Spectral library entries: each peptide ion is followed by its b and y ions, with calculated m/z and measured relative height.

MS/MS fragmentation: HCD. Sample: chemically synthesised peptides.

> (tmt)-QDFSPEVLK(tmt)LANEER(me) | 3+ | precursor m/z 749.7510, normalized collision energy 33
189.135 <749> y1
318.177 <999> y2
358.229 <270> b1
473.256 <679> b2
551.825 <70> y7++
561.263 <100> y4
608.367 <180> y8++
620.324 <160> b3
632.300 <130> y5
657.901 <330> y9++
707.356 <380> b4
745.384 <280> y6
751.935 <569> b9++
770.948 <350> y11++
808.477 <300> b10++
814.464 <180> y12++
843.995 <230> b11++
887.999 <639> y13++
901.017 <160> b12++
933.452 <250> b6
945.512 <350> y14++
965.538 <829> b13++
1030.059 <639> b14++
1032.520 <80> b7
1102.642 <60> y7

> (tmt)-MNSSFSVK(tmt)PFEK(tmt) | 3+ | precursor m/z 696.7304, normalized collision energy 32
361.211 <86> b1
376.276 <171> y1
475.254 <29> b2
505.318 <57> y2
553.852 <200> y5++
562.286 <57> b3
603.387 <57> y6++
646.903 <86> y7++
649.318 <57> b4
652.387 <29> y3
670.376 <999> b8++
720.437 <57> y8++
749.440 <685> y4
763.953 <57> y9++
792.436 <57> b10++
796.386 <57> b5
807.469 <86> y10++
856.958 <143> b11++
864.490 <200> y11++
883.418 <86> b6
982.487 <86> b7
1106.697 <57> y5
1339.744 <29> b8

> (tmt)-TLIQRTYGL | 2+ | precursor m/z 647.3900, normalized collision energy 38
132.102 <130> y1
189.123 <310> y2
331.218 <659> b1
352.187 <150> y3
421.276 <699> b5++
444.302 <789> b2
453.234 <30> y4
471.800 <220> b6++
553.332 <190> b7++
557.386 <999> b3
581.843 <350> b8++
609.336 <120> y5
685.445 <410> b4
737.394 <240> y6
841.546 <20> b5
850.478 <300> y7
963.562 <340> y8

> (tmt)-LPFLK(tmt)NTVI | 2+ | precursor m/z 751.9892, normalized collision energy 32
231.170 <40> y2
343.254 <999> b1
440.307 <20> b2
529.362 <80> b5++
580.866 <100> y8++
586.384 <80> b6++
587.375 <40> b3
636.908 <250> b7++
686.442 <310> b8++
700.460 <40> b4
803.519 <50> y5
916.603 <30> y6
1063.671 <10> y7
1160.724 <410> y8

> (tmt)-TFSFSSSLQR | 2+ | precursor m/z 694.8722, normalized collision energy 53
175.119 <999> y1
295.666 <20> y5++
303.178 <130> y2
331.218 <639> b1
416.262 <60> y3
478.286 <470> b2
503.294 <30> y4
565.318 <829> b3
677.358 <30> y6
712.387 <210> b4
799.419 <150> b5
886.451 <30> b6

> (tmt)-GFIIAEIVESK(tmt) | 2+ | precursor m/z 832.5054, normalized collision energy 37
287.192 <270> b1
376.276 <310> y1
434.260 <879> b2
463.308 <639> y2
547.344 <999> b3
592.350 <440> y3
660.428 <669> b4
691.419 <430> y4
731.465 <400> b5
804.503 <290> y5
860.508 <749> b6
933.545 <250> y6
973.592 <360> b7
1004.583 <450> y7
1072.660 <200> b8
1117.667 <270> y8
1201.703 <140> b9
1230.751 <100> y9
1288.735 <40> b10
1377.819 <30> y10

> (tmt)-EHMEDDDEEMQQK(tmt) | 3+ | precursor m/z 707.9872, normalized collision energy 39
248.639 <160> b2++
314.160 <60> b3++
359.213 <490> b1
376.276 <430> y1
378.681 <140> b4++
436.195 <140> b5++
493.708 <140> b6++
496.272 <999> b2
504.334 <270> y2
551.221 <180> b7++
615.743 <10> b8++
627.312 <170> b3
632.393 <100> y3
756.355 <90> b4
763.433 <50> y4
871.382 <90> b5
986.409 <80> b6
1101.436 <120> b7
1230.478 <30> b8
1359.521 <10> b9

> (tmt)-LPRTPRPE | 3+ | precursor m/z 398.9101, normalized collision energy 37
148.060 <20> y1
245.113 <579> y2
249.637 <60> y4++
298.708 <300> b3++
343.254 <999> b1
349.232 <160> b4++
397.758 <30> b5++
401.214 <70> y3
426.738 <210> y7++
475.809 <20> b6++
498.267 <689> y4
599.315 <220> y5

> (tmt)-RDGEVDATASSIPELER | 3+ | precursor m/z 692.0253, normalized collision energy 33
175.119 <210> y1
251.153 <40> b2++
322.174 <200> y5++
344.185 <140> b4++
417.246 <100> y3
451.232 <999> b6++
486.751 <280> b7++
537.275 <280> b8++
546.288 <80> y4
572.793 <260> b9++
616.309 <230> b10++
643.341 <919> y5
659.825 <200> b11++
687.362 <40> b4
756.425 <110> y6
843.457 <190> y7
901.458 <100> b6
930.489 <390> y8
972.495 <40> b7
1001.526 <260> y9
1073.542 <30> b8
1102.574 <110> y10
1173.611 <160> y11
1318.644 <40> b11

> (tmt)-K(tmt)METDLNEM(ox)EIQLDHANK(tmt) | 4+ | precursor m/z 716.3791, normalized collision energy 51
294.218 <50> b1++
349.711 <30> y4++
359.738 <40> b2++
376.276 <190> y1
424.259 <100> b3++
474.783 <50> b4++
490.319 <260> y2
532.297 <999> b5++
561.356 <270> y3
587.428 <70> b1
588.839 <130> b6++
645.860 <220> b7++
698.415 <60> y4
710.381 <70> b8++
718.469 <20> b2
813.442 <30> y5
847.511 <30> b3
1063.586 <70> b5
1176.670 <10> b6
1290.713 <10> b7

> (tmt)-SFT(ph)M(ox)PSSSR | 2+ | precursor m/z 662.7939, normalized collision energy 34
175.119 <649> y1
262.151 <160> y2
317.202 <430> b1
349.183 <120> y3
436.215 <40> y4
464.271 <310> b2
533.268 <999> y5
645.285 <120> b3
680.303 <480> y6
792.320 <40> b4

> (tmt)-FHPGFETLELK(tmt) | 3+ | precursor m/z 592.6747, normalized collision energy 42
257.652 <100> b2++
306.179 <80> b3++
334.690 <539> b4++
376.276 <539> y1
377.239 <529> b1
408.224 <140> b5++
472.745 <180> b6++
489.360 <420> y2
514.298 <999> b2
523.269 <50> b7++
611.350 <10> b3
618.402 <290> y3
668.372 <60> b4
731.486 <100> y4
815.440 <20> b5
832.534 <70> y5
944.483 <10> b6
961.577 <20> y6